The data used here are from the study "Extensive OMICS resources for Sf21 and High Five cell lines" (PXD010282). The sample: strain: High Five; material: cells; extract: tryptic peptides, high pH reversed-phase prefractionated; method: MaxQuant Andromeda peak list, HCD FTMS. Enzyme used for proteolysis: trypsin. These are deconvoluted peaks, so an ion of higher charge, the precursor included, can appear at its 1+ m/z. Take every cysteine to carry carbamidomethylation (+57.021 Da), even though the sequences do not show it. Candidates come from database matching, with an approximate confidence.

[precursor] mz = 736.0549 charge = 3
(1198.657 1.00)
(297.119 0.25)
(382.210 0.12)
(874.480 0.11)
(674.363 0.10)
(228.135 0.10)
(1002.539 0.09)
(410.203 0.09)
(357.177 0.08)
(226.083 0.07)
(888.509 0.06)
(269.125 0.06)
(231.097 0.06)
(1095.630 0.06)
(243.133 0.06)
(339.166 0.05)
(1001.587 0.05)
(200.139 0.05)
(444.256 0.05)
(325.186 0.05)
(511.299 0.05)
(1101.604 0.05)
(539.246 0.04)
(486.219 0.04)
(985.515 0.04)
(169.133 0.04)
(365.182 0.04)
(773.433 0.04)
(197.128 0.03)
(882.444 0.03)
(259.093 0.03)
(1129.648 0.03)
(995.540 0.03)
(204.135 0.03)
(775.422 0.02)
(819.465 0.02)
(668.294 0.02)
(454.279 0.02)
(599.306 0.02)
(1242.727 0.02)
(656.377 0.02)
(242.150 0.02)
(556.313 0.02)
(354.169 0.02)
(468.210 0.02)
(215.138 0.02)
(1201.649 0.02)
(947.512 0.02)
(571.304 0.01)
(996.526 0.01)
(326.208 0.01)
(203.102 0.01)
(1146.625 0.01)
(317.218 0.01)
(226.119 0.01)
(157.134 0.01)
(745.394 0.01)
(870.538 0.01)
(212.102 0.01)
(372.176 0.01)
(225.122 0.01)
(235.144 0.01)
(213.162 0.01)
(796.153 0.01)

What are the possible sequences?
  (-17.03)-QNALEELNIPVQTVYGHLGK	99%

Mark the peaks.
y2+ 204.135; y3+ 317.218; y4+ 454.279; y5+ 511.299; y6+ 674.363; y7+ 773.433; y8+ 874.480; y9+ 1002.539; y10+ 1101.604; y11+ 1198.657; y12++ 656.377; b2+ 226.083; b3+ 297.119; b4+ 410.203; b5+ 539.246; b6+ 668.294; y9-NH3+ 985.515; a3+ 269.125; a4+ 382.210; PV-CO internal 169.133; PV internal 197.128; LN-CO internal 200.139; LE-CO internal 215.138; LE-H2O internal 225.122; LN internal 228.135; EE-CO internal 231.097; LE internal 243.133; EE internal 259.093; NIP internal 325.186; ELN-H2O internal 339.166; LEE-H2O internal 354.169; ELN internal 357.177; LEE internal 372.176; EELN internal 486.219